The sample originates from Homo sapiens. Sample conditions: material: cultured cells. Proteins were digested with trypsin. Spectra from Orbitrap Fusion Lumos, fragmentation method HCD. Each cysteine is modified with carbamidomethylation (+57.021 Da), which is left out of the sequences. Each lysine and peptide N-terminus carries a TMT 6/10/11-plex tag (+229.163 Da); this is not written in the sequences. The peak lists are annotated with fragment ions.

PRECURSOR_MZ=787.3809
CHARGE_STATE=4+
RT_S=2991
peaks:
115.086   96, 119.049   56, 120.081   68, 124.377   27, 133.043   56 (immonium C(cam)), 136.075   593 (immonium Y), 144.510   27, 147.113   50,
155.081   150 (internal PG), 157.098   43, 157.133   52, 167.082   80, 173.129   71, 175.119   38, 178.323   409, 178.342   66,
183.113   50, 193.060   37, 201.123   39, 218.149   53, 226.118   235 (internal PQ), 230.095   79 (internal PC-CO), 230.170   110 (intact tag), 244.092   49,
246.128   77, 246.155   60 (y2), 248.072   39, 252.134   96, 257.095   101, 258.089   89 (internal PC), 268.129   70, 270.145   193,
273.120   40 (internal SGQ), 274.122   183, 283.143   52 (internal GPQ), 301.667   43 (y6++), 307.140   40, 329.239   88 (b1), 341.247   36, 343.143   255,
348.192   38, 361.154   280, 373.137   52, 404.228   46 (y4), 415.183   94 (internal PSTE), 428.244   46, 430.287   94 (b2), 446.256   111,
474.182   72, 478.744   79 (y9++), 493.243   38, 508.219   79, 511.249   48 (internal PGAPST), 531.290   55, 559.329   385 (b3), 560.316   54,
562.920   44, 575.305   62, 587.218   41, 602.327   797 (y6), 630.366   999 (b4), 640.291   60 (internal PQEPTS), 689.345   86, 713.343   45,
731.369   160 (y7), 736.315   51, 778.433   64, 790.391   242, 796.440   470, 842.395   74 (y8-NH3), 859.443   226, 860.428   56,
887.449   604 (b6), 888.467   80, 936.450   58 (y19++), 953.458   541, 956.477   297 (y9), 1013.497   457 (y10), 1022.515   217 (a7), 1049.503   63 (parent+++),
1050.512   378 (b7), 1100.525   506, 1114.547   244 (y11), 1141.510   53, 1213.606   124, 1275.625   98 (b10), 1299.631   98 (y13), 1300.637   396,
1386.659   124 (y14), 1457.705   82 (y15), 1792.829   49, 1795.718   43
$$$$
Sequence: VTEAPCYPGAPSTEASGQTGPQEPTSARA
Confidence in the match: very strong, 99%
Mods: only the fixed ones
Formula: C129[13C]4H209N36[15N]O49S
Calculated monoisotopic mass: 3145.4825 Da
Intensity explained: 53%
Bonds covered: 17 of 28
Residues whose order the peaks leave open: P5-C6, P8-A10, P11-E14, G17-Q18, P21-Q22, P24-T25, S26-A27, R28-A29